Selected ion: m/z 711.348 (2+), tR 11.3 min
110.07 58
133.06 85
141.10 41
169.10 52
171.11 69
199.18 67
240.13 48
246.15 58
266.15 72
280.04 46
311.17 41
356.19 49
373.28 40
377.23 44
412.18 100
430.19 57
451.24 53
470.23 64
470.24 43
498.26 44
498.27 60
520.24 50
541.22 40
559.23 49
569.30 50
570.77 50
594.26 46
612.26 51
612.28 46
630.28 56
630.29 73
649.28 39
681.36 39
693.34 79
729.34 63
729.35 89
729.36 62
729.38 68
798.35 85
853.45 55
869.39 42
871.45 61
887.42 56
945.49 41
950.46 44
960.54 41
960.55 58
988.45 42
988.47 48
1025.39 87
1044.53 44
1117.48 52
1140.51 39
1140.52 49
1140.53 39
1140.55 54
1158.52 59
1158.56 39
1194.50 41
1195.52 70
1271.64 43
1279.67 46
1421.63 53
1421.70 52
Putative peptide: VAEDGSAVSATSTIN (prob. 0.99)
Modified residues: none
Calculated monoisotopic mass: 1420.6682 Da
Cleavages seen: 8 of 14
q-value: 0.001
Neutral mass: 1420.681 Da
Stretches of unproven order: V1-A2, E3-S6, S9-A10, S12-T13
Peak annotations: 133.06 y1, 171.11 b2, 246.15 y2, 559.23 b6, 612.26 b7-H2O, 630.28 b7, 693.34 y7, 729.34 b8, 887.42 b10, 988.47 b11, 1158.52 b13-H2O, 1271.64 b14-H2O

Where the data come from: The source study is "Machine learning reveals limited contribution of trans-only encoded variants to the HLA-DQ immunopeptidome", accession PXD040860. Sample from Homo sapiens. Conditions of this sample: run type: fraction series; strain: IHW09090; material: HLA-homozygous B lymphoblastoid cells; medium: RPMI with 15% fetal bovine serum and sodium pyruvate; extract: HLA-DQ-bound peptides (SPVL3 antibody affinity eluate); fraction: RP-HPLC fraction 17. No protease step here; the peptides were measured undigested. For these measurements the instrument was TripleTOF 5600.